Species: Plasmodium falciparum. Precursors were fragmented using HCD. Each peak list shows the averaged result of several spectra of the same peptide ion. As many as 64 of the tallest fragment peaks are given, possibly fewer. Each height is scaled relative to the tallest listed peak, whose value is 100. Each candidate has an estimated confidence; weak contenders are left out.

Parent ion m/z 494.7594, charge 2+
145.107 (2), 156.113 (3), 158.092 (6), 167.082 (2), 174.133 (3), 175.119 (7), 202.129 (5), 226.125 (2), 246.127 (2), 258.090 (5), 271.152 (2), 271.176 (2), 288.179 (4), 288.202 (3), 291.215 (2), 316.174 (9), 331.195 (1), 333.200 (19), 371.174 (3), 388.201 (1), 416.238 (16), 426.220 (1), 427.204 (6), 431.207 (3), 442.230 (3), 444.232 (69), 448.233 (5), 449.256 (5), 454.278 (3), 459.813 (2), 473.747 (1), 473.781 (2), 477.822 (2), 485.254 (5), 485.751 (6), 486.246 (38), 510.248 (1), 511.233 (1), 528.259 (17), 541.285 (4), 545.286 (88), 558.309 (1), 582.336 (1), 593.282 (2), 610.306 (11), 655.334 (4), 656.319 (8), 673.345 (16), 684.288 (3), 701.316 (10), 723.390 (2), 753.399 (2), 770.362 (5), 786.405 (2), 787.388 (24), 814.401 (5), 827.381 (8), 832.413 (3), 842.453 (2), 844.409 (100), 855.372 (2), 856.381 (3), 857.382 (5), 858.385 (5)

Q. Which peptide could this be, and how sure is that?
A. [iTRAQ4plex]-GNQPC[Carbamidomethyl]LR
Match probability: 99%
Next best: none

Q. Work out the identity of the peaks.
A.
145.107  tag ion
158.092  y1-NH3
175.119  y1
202.129  b1
258.090  internal PC[Carbamidomethyl]
271.176  y2-NH3
288.179  a2
288.202  y2
316.174  b2
371.174  internal PC[Carbamidomethyl]L
416.238  a3
426.220  b3-H2O
427.204  b3-NH3
431.207  y3-NH3
444.232  b3
448.233  y3
485.751  p-H2O^2+
486.246  p-NH3^2+
528.259  y4-NH3
541.285  b4
545.286  y4
656.319  y5-NH3
673.345  y5
684.288  b5-NH3
701.316  b5
770.362  y6-NH3
786.405  a6
787.388  y6
814.401  b6